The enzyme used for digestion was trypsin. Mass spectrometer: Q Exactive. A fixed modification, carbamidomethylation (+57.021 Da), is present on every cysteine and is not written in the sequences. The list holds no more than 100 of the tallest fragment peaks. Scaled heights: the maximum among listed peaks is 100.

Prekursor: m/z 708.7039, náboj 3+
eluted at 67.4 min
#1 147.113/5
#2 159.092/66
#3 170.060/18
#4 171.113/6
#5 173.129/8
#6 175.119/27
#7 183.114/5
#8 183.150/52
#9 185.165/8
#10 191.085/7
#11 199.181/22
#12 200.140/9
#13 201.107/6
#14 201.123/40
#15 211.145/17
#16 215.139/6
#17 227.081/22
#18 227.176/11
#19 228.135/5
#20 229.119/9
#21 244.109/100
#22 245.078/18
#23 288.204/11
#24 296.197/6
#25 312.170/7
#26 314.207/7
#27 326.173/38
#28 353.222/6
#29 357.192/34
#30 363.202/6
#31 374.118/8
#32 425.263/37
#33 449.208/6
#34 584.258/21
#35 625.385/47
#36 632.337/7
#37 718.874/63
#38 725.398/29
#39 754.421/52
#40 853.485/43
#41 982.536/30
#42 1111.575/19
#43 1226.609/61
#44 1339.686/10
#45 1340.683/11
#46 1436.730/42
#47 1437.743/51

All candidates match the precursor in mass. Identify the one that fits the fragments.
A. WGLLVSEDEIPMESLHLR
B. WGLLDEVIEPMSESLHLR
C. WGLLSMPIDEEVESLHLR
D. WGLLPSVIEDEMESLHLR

Answer: C
Series b and y, matched ions: 8 for A, 7 for B, 14 for C and 7 for D.

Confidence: 99%
Peak identities: 175.119 -> y(1); 288.204 -> y(2); 425.263 -> y(3); 625.385 -> y(5); 754.421 -> y(6); 853.485 -> y(7); 982.536 -> y(8); 1111.575 -> y(9); 1226.609 -> y(10); 1339.686 -> y(11); 1436.730 -> y(12); 718.874 -> y(12)^2+; 244.109 -> b(2); 357.192 -> b(3); 171.113 -> internal GL; 173.129 -> internal LS-28; 183.114 -> internal LS-18; 183.150 -> internal PI-28; 199.181 -> internal LL-28; 201.123 -> internal LS; 211.145 -> internal PI; 227.176 -> internal LL; 229.119 -> internal ID; 245.078 -> internal DE; 296.197 -> internal LLS-18; 314.207 -> internal LLS; 326.173 -> internal PID; 374.118 -> internal DEE; 584.258 -> internal PIDEE; 159.092 -> Imm-W; 1340.683 -> y(11) 13C; 1437.743 -> y(12) 13C